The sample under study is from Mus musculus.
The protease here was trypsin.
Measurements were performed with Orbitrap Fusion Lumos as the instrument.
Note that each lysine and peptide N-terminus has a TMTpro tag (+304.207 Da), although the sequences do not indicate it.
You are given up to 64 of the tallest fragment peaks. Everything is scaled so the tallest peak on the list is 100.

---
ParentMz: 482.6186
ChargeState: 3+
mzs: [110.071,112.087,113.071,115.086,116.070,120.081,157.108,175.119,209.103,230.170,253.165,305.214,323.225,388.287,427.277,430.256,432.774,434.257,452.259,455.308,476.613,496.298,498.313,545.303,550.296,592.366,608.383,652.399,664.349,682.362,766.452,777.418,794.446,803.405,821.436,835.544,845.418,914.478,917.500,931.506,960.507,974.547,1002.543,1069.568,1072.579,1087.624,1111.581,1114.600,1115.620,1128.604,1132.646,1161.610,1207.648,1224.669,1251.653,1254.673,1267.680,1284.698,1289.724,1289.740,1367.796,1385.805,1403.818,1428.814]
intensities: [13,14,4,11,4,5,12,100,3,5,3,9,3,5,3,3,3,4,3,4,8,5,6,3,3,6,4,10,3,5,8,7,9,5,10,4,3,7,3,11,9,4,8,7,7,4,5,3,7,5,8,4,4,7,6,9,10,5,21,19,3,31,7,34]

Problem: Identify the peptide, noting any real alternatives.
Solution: FRGEHALRR
Conf.: 0.99

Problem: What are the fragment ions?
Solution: 110.07 imm H, 112.09 imm R-NH3, 120.08 imm F, 157.11 y1-H2O+, 175.12 y1+, 305.21 intact tag, 427.28 y3-NH3+, 476.61 p-H2O+++, 498.31 y4-NH3+, 608.38 b2+, 652.40 y5+, 766.45 a4+, 777.42 b4-NH3+, 794.45 b4+, 821.44 y7-NH3+, 914.48 b5-NH3+, 931.51 b5+, 974.55 a6+, 1002.54 b6+, 1115.62 b7+

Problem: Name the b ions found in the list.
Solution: b2, b4, b5, b6 and b7.

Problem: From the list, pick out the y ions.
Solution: y1 and y5.

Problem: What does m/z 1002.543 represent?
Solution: m/z 1002.543 is labelled b6+, which refers to the first 6 residues (FRGEHA), charge 1+.